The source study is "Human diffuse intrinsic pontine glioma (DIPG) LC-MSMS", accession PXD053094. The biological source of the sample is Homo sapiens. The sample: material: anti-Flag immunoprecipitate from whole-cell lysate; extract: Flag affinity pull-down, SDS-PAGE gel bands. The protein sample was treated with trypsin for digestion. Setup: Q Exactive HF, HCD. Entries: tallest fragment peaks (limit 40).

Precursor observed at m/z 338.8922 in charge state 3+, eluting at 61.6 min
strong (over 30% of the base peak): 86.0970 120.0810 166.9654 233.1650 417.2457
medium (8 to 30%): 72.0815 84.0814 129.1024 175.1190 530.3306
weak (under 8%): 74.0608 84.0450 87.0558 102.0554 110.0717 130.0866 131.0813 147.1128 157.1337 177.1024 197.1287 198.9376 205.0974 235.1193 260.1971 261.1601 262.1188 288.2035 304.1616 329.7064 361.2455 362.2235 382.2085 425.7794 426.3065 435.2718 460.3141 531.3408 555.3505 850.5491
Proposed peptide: KLLAEVTLK 0.99
Chemical formula: C47H87N11O13 | Monoisotopic mass: 1013.6485 Da | Error: +6.2 ppm | Share of listed intensity explained: 27% | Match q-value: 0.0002 | Protein match: Phenylalanine--tRNA ligase alpha subunit (FARSA, Q9Y285) | Residues whose order the peaks leave open: K1-A4
Identified fragments: {"y1": 147.1128, "y1(2+)": 74.0608, "y2": 260.1971, "y3": 361.2455, "y4": 460.3141, "b4": 426.3065, "b5": 555.3505, "y1-H2O": 129.1024, "y1-NH3": 130.0866, "y8-NH3(2+)": 435.2718, "b8-H2O": 850.5491, "b8-H2O(2+)": 425.7794, "immonium V": 72.0815, "immonium E-H2O": 84.0450, "immonium K-NH3": 84.0814, "immonium L/I": 86.0970, "immonium E": 102.0554}